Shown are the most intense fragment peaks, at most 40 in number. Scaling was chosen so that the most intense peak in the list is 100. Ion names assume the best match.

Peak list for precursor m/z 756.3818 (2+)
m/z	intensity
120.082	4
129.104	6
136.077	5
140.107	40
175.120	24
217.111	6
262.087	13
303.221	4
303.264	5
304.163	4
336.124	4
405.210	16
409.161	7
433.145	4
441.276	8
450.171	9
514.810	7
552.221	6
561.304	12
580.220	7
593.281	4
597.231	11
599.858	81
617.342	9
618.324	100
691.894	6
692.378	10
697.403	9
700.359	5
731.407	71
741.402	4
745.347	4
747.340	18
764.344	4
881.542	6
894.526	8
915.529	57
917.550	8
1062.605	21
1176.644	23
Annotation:
mz,ion
175.120,y1
304.163,y2
405.210,y3
561.304,y5
618.324,y6
731.407,y7
915.529,y8
1062.605,y9
1176.644,y10
336.124,b3
450.171,b4
597.231,b5
433.145,b4-NH3
262.087,internal M[Oxidation]N
593.281,internal M[Oxidation]NFK[Propionyl]
120.082,imm F
Proposed sequence: STM[Oxidation]NFK[Propionyl]IGGVTER, 90%
Modified residues: oxidation on M3 and propionylation on K6 | Theoretical neutral mass: 1510.7450 Da | Bonds covered: 9 of 12 | From protein: Fumarate hydratase, mitochondrial (FH, P07954) | Protein positions: 75-87 | Precursor neutral mass: 1510.749 Da

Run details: The sample comes from Homo sapiens. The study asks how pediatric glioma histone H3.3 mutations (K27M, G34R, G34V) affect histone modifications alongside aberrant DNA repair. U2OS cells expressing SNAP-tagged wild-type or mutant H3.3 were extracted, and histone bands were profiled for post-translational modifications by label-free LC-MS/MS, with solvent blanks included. Sample details: strain: U2OS; material: cells (histone gel bands from total extract). Cleaved with trypsin. MS/MS on Q Exactive HF, fragmentation by HCD.